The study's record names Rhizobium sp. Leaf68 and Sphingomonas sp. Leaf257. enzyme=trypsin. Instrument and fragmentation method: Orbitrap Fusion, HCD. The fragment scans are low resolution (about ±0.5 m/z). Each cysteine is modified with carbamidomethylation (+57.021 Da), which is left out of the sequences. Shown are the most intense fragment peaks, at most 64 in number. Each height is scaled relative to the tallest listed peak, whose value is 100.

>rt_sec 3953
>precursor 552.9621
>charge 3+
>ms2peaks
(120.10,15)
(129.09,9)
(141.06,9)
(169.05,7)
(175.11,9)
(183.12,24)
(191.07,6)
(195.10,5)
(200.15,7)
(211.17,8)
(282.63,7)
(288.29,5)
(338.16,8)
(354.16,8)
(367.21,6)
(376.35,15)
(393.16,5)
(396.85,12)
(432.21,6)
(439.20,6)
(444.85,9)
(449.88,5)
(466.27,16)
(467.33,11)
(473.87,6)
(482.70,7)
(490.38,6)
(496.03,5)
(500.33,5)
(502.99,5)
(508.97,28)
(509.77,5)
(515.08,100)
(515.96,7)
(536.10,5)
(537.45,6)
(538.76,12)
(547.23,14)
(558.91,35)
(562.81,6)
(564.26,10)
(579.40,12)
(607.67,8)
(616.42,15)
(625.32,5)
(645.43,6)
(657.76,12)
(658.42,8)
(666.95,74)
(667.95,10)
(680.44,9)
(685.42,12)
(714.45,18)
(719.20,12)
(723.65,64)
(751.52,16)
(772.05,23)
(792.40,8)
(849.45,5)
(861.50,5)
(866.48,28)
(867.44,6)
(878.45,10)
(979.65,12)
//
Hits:
1. [Carbamyl]-APLTDHIDATLKYR (prob. 80%)
Observed mass: 1655.864 Da
Annotation: 175.11 y1; 338.16 y2; 376.35 y6(2+); 466.27 y3; 490.38 y8(2+); 515.08 y13(3+); 547.23 parent-18(3+); 558.91 y9(2+); 579.40 y4; 616.42 y10(2+); 666.95 y11(2+); 680.44 y5; 714.45 y12-18(2+); 723.65 y12(2+); 751.52 y6; 772.05 y13(2+); 849.45 y7-17; 866.48 y7; 867.44 y7 M+1; 979.65 y8